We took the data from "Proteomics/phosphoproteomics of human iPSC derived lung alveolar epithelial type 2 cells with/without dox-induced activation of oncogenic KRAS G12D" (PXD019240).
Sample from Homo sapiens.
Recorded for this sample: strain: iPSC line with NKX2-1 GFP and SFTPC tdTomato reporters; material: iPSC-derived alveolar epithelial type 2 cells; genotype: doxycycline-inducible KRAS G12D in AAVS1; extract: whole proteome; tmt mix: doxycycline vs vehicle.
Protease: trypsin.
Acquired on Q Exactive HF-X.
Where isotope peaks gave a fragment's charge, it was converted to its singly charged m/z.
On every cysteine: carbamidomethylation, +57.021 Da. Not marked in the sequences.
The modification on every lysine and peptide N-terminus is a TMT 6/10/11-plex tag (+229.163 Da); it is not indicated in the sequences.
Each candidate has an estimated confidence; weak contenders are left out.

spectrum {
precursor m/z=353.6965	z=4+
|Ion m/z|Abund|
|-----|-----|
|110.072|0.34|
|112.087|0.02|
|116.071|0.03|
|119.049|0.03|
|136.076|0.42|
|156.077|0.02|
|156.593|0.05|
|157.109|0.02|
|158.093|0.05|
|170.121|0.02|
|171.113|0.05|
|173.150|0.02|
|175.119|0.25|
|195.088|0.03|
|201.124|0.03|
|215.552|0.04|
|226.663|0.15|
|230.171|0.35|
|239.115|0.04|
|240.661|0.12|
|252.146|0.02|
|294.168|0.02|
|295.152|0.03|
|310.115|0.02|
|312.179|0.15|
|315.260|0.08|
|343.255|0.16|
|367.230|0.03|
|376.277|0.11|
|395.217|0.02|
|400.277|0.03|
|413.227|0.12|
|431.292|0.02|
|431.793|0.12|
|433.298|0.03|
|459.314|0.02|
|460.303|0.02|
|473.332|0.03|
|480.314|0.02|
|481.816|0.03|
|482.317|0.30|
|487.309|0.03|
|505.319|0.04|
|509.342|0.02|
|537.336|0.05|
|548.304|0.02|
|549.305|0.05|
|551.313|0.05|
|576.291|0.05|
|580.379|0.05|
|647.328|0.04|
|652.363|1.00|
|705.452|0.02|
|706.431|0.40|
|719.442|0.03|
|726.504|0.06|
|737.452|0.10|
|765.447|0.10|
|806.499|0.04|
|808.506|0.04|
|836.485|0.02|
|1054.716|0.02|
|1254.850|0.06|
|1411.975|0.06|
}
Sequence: LHGDLAYTHR
Confidence: very strong
Chemical formula: C60[13C]4H99N18[15N]O17
Precursor error: -0.1 ppm
Explained intensity: 63%
Bonds covered: 9 of 9
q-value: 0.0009
Precursor neutral mass: 1410.757 Da
Residues the ladder does not order: none
Fragment annotation:
ion	m/z
immonium H	110.072
immonium R-NH3	112.087
immonium Y	136.076
y2++	156.593
y1-H2O	157.109
y1-NH3	158.093
y1	175.119
int(HG)	195.088
intact tag	230.171
int(TH)	239.115
b2++	240.661
y2-H2O	294.168
y2-NH3	295.152
int(HGD)	310.115
y2	312.179
a1	315.260
b1	343.255
y3-H2O	395.217
y3	413.227
b2	480.314
a3	509.342
b3	537.336
y4	576.291
y5	647.328
b4	652.363
a5	737.452
b5	765.447
b6	836.485